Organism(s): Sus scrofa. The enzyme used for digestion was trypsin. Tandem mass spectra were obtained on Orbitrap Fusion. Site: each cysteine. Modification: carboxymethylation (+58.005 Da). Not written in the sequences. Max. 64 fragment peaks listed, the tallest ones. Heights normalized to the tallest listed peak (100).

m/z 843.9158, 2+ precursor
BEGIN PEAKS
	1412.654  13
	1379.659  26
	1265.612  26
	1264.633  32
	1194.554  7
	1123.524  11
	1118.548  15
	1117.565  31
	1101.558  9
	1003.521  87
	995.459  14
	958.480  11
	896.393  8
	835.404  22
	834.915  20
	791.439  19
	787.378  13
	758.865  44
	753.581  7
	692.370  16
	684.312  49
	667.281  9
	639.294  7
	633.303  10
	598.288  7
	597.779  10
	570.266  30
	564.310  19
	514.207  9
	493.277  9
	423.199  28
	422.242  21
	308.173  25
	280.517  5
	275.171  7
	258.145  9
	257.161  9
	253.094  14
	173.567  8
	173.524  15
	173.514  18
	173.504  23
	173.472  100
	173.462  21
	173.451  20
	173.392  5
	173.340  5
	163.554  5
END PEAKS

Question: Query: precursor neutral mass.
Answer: Take the m/z, subtract 1.00728, multiply what remains by 2, and you get 1685.817 Da.

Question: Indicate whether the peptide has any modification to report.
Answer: Negative.

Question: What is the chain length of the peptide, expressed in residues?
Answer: The peptide is 15 residues long.

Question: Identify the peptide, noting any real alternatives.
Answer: LGHDFNPDVQAAFQK - 0.99

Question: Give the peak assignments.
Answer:
  275.171 y2
  422.242 y3
  493.277 y4
  564.310 y5
  692.370 y6
  791.439 y7
  1003.521 y9
  1117.565 y10
  1264.633 y11
  1379.659 y12
  758.865 y13++
  787.378 y14++
  308.173 b3
  423.199 b4
  570.266 b5
  684.312 b6
  896.393 b8
  995.459 b9
  1123.524 b10
  1194.554 b11
  597.779 b11++
  1265.612 b12
  633.303 b12++
  1412.654 b13
  257.161 y2-H2O
  258.145 y2-NH3
  667.281 b6-NH3
  834.915 p-H2O++
  835.404 p-NH3++
  253.094 int. HD
  514.207 int. HDFN

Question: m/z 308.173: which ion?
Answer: The ion b3 gives the peak at m/z 308.173; it corresponds to the first 3 residues (LGH), charge 1+.